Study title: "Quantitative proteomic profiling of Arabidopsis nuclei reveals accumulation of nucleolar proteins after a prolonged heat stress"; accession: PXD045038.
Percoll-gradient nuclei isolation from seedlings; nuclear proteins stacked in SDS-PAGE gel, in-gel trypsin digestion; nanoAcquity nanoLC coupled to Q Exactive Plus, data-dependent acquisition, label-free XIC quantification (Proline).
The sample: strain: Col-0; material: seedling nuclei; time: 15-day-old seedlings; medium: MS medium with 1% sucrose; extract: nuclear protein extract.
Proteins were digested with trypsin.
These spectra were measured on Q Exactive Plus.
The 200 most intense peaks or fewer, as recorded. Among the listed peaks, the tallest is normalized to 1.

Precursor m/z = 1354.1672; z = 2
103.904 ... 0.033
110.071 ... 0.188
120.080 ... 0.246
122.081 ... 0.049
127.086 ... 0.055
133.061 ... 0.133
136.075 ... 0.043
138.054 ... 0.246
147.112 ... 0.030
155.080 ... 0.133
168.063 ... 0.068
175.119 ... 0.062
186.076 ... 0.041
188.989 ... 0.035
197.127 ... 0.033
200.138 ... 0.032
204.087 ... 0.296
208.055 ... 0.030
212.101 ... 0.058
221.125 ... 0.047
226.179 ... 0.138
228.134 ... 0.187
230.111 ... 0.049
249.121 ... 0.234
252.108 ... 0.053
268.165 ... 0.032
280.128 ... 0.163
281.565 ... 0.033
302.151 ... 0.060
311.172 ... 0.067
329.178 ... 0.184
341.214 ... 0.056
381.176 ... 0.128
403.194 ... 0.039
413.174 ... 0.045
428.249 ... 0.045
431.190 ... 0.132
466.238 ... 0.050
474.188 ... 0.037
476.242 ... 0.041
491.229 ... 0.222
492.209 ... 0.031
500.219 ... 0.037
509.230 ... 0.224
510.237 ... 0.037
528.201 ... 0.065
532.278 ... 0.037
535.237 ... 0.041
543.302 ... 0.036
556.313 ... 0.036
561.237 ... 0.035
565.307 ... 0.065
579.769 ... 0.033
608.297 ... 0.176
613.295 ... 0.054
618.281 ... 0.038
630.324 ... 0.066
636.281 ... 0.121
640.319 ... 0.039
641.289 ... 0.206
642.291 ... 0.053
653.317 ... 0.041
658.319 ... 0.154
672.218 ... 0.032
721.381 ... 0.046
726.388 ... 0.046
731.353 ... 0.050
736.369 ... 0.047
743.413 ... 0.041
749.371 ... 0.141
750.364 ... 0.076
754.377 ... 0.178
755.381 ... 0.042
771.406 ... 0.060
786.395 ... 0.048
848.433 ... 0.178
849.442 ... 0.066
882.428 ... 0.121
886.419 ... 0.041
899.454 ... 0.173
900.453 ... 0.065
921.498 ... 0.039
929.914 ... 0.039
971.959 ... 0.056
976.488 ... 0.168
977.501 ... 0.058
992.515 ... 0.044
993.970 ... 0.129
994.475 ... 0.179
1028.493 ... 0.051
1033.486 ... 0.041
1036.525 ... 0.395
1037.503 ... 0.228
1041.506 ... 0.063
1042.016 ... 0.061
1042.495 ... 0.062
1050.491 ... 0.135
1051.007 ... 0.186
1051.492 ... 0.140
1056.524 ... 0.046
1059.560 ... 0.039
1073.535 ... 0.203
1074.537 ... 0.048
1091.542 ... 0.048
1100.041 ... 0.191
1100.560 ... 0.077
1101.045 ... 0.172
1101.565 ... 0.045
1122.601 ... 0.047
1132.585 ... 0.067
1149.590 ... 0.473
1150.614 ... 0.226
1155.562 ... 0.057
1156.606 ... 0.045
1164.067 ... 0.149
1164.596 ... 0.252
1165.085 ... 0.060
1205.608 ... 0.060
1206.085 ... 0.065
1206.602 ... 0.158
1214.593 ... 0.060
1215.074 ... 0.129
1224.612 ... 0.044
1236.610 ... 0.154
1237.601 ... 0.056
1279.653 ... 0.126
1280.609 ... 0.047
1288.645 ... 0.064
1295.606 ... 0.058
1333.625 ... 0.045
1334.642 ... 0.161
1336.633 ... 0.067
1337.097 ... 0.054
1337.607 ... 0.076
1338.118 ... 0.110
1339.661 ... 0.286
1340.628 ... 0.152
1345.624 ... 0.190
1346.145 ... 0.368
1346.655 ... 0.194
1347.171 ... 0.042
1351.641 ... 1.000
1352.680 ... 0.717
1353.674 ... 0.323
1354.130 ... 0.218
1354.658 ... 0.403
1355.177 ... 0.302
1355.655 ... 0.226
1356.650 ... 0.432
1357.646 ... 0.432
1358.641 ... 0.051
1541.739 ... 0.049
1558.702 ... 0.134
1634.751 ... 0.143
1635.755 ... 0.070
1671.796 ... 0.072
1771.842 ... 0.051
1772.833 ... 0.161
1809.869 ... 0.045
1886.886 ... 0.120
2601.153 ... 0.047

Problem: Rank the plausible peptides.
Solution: {"GPFENLLQHLSDPWHNTIVQTFN": "near certain, 99%"}

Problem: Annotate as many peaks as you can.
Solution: b12 = 1351.641, b10 = 1149.590, y11 M+1 = 1357.646, y11 = 1356.650, b9 = 1036.525, y11-NH3 = 1339.661, imm F = 120.080, internal TF = 249.121, y4 = 509.230, y4-H2O = 491.229, b6-NH3 = 641.289, y9 = 1073.535, b19++ = 1100.041, precursor-NH3++ = 1345.624, imm H = 110.071, internal NL = 228.134, internal NTI = 329.178, b17++ M+1 = 994.475, b7-NH3 = 754.377, y5 = 608.297, b8 = 899.454, y2 = 280.128, b12-NH3 = 1334.642, b6 = 658.319, b11 = 1236.610, b20++ = 1164.067, b14 = 1634.751, internal PWHNTI = 749.371, b18++ = 1050.491, y13 = 1558.702, b2 = 155.080, y1 = 133.061, b4 = 431.190, b17++ = 993.970, y3 = 381.176, internal PWHNT = 636.281, b8-NH3 = 882.428, y14 = 1671.796, b14 M+1 = 1635.755, internal NTI-H2O = 311.172, b10-NH3 = 1132.585, b5-NH3 = 528.201, b21-NH3++ = 1206.085, b8 M+1 = 900.453, b18-H2O++ = 1041.506, b18-H2O++ M+1 = 1042.016, b21++ = 1214.593, b7 = 771.406, b3 = 302.151, b21-H2O++ = 1205.608, internal QT-H2O = 212.101, b20-NH3++ = 1155.562, internal NLL = 341.214, a2 = 127.086, internal HN = 252.108, b6-NH3 M+1 = 642.291, b15 = 1771.842, y11 M+2 = 1358.641, internal QHLS = 466.238, internal QT = 230.111, b19-NH3++ = 1091.542, y9 M+1 = 1074.537, internal TF-CO = 221.125, y6 = 721.381, y9-NH3 = 1056.524, b12-H2O = 1333.625, b4-H2O = 413.174, internal NTIV = 428.249, b7-NH3 M+1 = 755.381, b15++ = 886.419, internal PWHN = 535.237, a4 = 403.194, y4 M+1 = 510.237, internal NL-CO = 200.138, y4-NH3 = 492.209

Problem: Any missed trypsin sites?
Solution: None.

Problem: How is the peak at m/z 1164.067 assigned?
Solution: The identity of the m/z 1164.067 peak is b20++: the first 20 residues (GPFENLLQHLSDPWHNTIVQ), charge 2+.

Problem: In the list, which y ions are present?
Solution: y1, y2, y3, y4, y5, y6, y9, y11, y13 and y14.

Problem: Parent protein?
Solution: Chlorophyll a-b binding protein 4, chloroplastic (LHCA4, P27521), residues 229 to 251 (shared; other genes: 1).